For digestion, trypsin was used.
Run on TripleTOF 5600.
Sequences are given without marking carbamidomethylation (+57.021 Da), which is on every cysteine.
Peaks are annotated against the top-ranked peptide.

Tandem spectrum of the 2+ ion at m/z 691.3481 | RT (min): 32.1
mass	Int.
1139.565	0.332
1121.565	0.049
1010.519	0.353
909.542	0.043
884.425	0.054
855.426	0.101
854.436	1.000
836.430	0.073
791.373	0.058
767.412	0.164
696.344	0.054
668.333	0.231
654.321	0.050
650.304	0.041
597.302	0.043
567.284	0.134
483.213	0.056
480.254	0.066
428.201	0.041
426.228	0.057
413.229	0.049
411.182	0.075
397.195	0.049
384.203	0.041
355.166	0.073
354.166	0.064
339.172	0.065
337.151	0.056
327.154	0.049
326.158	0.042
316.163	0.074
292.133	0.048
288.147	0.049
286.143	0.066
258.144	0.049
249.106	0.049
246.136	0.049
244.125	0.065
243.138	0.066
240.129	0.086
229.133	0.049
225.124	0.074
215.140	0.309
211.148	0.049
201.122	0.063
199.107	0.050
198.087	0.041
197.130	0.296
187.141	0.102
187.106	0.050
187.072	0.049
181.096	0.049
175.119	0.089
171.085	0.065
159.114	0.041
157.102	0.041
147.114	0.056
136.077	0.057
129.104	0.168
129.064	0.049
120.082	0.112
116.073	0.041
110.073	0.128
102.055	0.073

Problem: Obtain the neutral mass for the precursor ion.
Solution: The m/z less the proton mass (1.00728), all multiplied by 2, is 1380.682 Da.

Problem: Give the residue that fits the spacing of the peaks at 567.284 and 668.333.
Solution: A gap of 101.049 fits threonine (T), residue mass 101.048.

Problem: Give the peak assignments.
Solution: y8 at 854.436, y10 at 1010.519, y11 at 1139.565, a2 at 215.140, y6 at 668.333, y7 at 767.412, y5 at 567.284, imm(F) at 120.082, y1 at 175.119, b4-H2O at 411.182, y3-NH3 at 316.163, b2-H2O at 225.124, y8-H2O at 836.430, a1 at 102.055, b2 at 243.138, y4 at 480.254, b3-H2O at 354.166, VT internal at 201.122, b9-H2O at 884.425, b7-H2O at 696.344, VS internal at 187.106, EG internal at 187.072, y2-NH3 at 229.133, y11-H2O at 1121.565, y6-NH3^2 at 326.158, y7^2 at 384.203, VS-CO internal at 159.114

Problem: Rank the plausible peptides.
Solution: EIEGVSVTSFSAR (0.99)

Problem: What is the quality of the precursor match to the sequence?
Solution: Expected m/z 691.3515; deviation -5.0 ppm.

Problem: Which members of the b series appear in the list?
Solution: b2.

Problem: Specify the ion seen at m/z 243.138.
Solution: The peak at m/z 243.138 belongs to b2, i.e. the first 2 residues (EI), charge 1+.

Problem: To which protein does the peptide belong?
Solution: NIF3-like protein 1 (NIF3L1, G1SZS0), residues 188 to 200.